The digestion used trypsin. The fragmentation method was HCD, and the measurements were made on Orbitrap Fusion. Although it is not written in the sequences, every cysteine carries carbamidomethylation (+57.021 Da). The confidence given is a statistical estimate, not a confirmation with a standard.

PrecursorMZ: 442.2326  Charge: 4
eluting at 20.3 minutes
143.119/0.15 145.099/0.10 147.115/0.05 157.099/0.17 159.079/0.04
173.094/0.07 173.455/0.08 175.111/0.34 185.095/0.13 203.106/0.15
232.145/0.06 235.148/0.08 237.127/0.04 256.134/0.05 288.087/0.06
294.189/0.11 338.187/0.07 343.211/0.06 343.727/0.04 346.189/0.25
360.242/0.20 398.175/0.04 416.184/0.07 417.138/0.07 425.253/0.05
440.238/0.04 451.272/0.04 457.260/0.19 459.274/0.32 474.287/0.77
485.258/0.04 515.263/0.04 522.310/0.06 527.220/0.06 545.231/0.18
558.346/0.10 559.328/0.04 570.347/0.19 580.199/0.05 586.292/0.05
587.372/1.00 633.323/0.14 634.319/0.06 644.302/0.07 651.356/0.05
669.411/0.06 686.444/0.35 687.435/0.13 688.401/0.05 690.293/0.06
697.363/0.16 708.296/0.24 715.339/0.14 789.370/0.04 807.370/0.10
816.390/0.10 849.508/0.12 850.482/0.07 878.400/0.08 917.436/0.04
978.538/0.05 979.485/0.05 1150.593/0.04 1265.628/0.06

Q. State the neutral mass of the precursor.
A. 1764.901 Da, i.e. (m/z − 1.00728) × 4.

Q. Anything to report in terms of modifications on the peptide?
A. None to report.

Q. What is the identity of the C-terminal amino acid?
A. Lysine [K].

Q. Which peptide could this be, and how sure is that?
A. {"TTAVKDGDEYVLNGRK": "almost certain, 99%"}

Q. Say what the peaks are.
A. 147.12 -> y(1) | 360.24 -> y(3) | 474.29 -> y(4) | 587.37 -> y(5) | 294.19 -> y(5)++ | 686.44 -> y(6) | 343.73 -> y(6)++ | 849.51 -> y(7) | 425.25 -> y(7)++ | 978.54 -> y(8) | 1150.59 -> y(10) | 1265.63 -> y(11) | 633.32 -> y(11)++ | 697.36 -> y(12)++ | 203.11 -> b(2) | 917.44 -> b(9) | 343.21 -> y(3)-NH3 | 457.26 -> y(4)-NH3 | 570.35 -> y(5)-NH3 | 669.41 -> y(6)-NH3 | 185.10 -> b(2)-H2O | 256.13 -> b(3)-H2O | 175.11 -> a(2) | 145.10 -> int(TA-CO) | 173.09 -> int(TA) | 288.09 -> int(DGD) | 416.18 -> int(KDGD)

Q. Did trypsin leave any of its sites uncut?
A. 2, on the C-terminal side of K5 and R15.

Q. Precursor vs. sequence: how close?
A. The calculated value is m/z 442.2324, and the resulting error is +0.4 ppm.

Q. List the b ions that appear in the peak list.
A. b2 and b9.